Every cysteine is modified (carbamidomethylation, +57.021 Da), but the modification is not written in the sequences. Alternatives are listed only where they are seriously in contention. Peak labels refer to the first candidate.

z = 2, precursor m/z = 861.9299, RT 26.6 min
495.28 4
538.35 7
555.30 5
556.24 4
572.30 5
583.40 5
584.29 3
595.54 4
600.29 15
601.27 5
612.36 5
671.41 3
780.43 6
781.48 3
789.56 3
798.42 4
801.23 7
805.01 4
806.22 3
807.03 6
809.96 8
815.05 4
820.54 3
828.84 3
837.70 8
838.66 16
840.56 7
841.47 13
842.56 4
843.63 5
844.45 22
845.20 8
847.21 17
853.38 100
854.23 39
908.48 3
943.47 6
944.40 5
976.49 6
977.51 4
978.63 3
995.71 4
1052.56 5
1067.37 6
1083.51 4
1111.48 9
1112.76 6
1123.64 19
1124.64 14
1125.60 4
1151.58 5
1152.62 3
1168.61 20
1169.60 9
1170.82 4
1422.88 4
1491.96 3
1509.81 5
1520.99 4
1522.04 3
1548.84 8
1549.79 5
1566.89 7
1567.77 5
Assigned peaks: [(555.30, "y_5"), (612.36, "y_6"), (780.43, "y_8"), (837.70, "y_9"), (908.48, "y_10"), (995.71, "y_11"), (1052.56, "y_12"), (1123.64, "y_13"), (1422.88, "y_16"), (1509.81, "y_17"), (1566.89, "y_18"), (600.29, "b_6"), (671.41, "b_7"), (943.47, "b_11"), (1111.48, "b_13"), (1168.61, "b_14"), (1548.84, "b_18"), (538.35, "y_5-NH3"), (820.54, "y_9-NH3"), (583.40, "b_6-NH3"), (798.42, "b_9-NH3"), (1151.58, "b_14-NH3"), (572.30, "a_6"), (853.38, "prec-H2O(2+)"), (601.27, "b_6+i"), (781.48, "y_8+i"), (944.40, "b_11+i"), (1124.64, "y_13+i"), (1152.62, "b_14-NH3+i"), (1169.60, "b_14+i"), (1567.77, "y_18+i")]
Top hit: RGSP(+15.99)GEAGSAGPAGPP(+15.99)GLR
Posterior probability: 65%

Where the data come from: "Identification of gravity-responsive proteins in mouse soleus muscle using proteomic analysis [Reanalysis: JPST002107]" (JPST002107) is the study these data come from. The biological material was derived from Mus musculus. Sample details: strain: C57BL/6J; material: soleus muscle; treatment: hypergravity. Digestion protease: trypsin. Note that the instrument was LTQ Orbitrap Elite. MS2 resolution: low (0.5 m/z tolerance).